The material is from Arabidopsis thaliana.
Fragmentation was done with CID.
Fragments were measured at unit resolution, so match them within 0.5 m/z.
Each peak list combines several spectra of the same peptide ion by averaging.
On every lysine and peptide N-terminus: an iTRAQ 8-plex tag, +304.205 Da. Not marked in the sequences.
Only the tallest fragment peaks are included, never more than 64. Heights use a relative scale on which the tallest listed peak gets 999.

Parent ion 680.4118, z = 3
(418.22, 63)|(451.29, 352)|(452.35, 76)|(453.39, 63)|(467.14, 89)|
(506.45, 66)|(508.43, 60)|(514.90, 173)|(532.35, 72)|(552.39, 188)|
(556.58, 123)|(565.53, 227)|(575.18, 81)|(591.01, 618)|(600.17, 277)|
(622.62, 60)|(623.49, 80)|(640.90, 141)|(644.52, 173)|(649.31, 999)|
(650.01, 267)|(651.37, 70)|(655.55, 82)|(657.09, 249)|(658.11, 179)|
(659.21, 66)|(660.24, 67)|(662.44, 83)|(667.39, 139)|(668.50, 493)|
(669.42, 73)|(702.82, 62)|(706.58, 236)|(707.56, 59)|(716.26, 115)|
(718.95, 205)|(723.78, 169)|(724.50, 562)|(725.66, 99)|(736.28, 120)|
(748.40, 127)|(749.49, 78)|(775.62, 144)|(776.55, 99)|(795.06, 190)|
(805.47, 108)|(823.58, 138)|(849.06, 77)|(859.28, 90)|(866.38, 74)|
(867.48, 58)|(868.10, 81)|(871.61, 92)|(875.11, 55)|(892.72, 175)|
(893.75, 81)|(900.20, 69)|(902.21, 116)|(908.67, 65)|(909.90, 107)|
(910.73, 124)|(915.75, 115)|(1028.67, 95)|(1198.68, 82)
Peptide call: LVLGDIITSVN(deam)GTK (0.98)
Monoisotopic mass: 2038.2135 Da; Cleavages seen: 8 of 13; From protein: Protease Do-like 1, chloroplastic (DEGP1, O22609); Residues: 382-395; Stretches of unproven order: L1-I6
Fragment annotation:
451.29,y1
552.39,y2
724.50,y4
823.58,y5
910.73,y6
915.75,b6
1028.67,b7
514.90,b7(2+)
565.53,b8(2+)
716.26,b11(2+)
795.06,b13(2+)
556.58,b8-H2O(2+)
600.17,b9-H2O(2+)
649.31,b10-H2O(2+)
452.35,y1 M+1
725.66,y4 M+1